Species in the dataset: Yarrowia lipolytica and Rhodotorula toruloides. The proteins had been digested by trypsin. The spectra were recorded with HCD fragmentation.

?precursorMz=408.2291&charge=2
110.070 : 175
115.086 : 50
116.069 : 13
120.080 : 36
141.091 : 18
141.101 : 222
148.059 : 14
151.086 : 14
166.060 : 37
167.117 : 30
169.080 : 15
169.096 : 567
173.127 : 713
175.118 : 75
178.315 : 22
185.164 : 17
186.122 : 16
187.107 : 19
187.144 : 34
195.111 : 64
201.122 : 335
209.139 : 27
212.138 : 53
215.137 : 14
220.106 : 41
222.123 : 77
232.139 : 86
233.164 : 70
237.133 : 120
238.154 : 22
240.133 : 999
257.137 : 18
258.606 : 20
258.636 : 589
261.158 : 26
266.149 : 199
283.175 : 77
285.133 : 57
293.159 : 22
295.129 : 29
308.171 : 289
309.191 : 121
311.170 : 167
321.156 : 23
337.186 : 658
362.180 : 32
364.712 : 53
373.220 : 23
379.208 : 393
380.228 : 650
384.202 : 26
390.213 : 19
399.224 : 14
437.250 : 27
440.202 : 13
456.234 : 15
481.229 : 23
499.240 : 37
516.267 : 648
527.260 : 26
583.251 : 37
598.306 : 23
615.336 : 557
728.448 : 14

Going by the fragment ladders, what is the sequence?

Precursor neutral mass is 814.444 Da (m/z 408.2291, charge state 2+).

Stepping through the y ions from the C-terminus, beginning from water plus a proton (19.018):
y1 175.118: +156.100 = R
y2 232.139: +57.021 = G
y3 379.208: +147.069 = F
y4 516.267: +137.059 = H
y5 615.336: +99.069 = V
Subtracting the last y ion from MH+: 200.11 = a gap (could be L/I + S, or T + V, in either order)

Reading the b ions from the N-terminus, with a proton (1.007) as the start:
b2 201.122: +200.115 = a gap (could be L/I + S, or T + V, in either order)
b4 437.250: +236.128 = a gap (could be H + V, in either order)
End of the b ladder to MH+ - H2O: 360.19 = a gap (residues unknown)

Result: [200.115 Da]VHFGR, incomplete where a mass is shown.

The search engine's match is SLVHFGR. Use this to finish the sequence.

The gap of 200.115 is SL, calculated 200.116.
The whole peptide comes to 814.445 Da, against 814.444 measured.

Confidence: 0.99
Peak annotations: 110.070 is immonium H; 120.080 is immonium F; 173.127 is a2; 175.118 is y1; 201.122 is b2; 209.139 is internal VH-CO; 232.139 is y2; 237.133 is internal VH; 257.137 is internal HF-CO; 258.636 is y4 2+; 285.133 is internal HF; 308.171 is y5 2+; 362.180 is y3-NH3; 364.712 is y6 2+; 379.208 is y3; 384.202 is internal VHF; 399.224 is prec-H2O 2+; 437.250 is b4; 499.240 is y4-NH3; 516.267 is y4; 598.306 is y5-NH3; 615.336 is y5